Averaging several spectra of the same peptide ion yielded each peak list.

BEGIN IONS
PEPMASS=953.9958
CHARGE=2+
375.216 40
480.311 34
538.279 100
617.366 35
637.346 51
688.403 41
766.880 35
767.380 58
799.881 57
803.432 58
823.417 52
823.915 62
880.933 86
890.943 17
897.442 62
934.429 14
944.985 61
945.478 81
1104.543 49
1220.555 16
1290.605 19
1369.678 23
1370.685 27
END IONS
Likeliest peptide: IPVLGHADGIC[+57.0215]HVYIDK (secure)
Modified residues: carbamidomethylation on C11; Monoisotopic mass: 1905.9771 Da; Explained intensity: 92%; Backbone bonds with an ion: 11 of 16
Fragment annotation: y3+ 375.216; b5+ 480.311; y4+ 538.279; b6+ 617.366; y5+ 637.346; b7+ 688.403; b14++ 766.880; b14++ isotope 767.380; b8+ 803.432; b15++ 823.417; b15++ isotope 823.915; b16++ 880.933; y16++ 897.442; y7+ 934.429; prec-H2O++ 944.985; prec-NH3++ 945.478; y9+ 1104.543; y11+ 1290.605; b13+ 1369.678; b13+ isotope 1370.685

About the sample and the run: This one is from Zea mays. Dissociation method: CID.